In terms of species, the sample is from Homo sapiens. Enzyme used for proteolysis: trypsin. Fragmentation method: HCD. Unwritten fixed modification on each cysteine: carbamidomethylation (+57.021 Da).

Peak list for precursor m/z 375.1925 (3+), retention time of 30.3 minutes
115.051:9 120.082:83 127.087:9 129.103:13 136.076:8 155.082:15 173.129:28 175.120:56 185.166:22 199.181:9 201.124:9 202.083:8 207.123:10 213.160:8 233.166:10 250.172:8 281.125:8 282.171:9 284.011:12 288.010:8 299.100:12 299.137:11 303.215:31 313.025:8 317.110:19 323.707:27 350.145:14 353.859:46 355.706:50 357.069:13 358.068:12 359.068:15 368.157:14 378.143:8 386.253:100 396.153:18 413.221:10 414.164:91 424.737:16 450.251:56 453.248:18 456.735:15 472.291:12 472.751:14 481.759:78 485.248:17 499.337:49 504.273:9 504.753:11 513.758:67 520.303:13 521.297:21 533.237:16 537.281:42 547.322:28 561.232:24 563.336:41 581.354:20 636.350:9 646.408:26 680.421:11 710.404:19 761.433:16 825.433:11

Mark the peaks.
* 175.12 = y1
* 303.22 = y2
* 450.25 = y3
* 563.34 = y4
* 282.17 = y4^2
* 710.40 = y5
* 355.71 = y5^2
* 825.43 = y6
* 413.22 = y6^2
* 456.74 = y7^2
* 485.25 = y8^2
* 513.76 = y9^2
* 155.08 = b2
* 299.14 = b4
* 414.16 = b5
* 561.23 = b6
* 386.25 = y3-64
* 499.34 = y4-64
* 250.17 = y4-64^2
* 646.41 = y5-64
* 323.71 = y5-64^2
* 761.43 = y6-64
* 424.74 = y7-64^2
* 453.25 = y8-64^2
* 481.76 = y9-64^2
* 504.75 = y9-18^2
* 281.13 = b4-18
* 396.15 = b5-18
* 127.09 = a2
* 533.24 = a6
* 353.86 = prec-64^3
* 115.05 = internal-GG
* 202.08 = internal-GGS
* 317.11 = internal-GGSD
* 120.08 = Imm-F

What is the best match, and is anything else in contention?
{"PGGSDFLM(ox)KR": "99%"}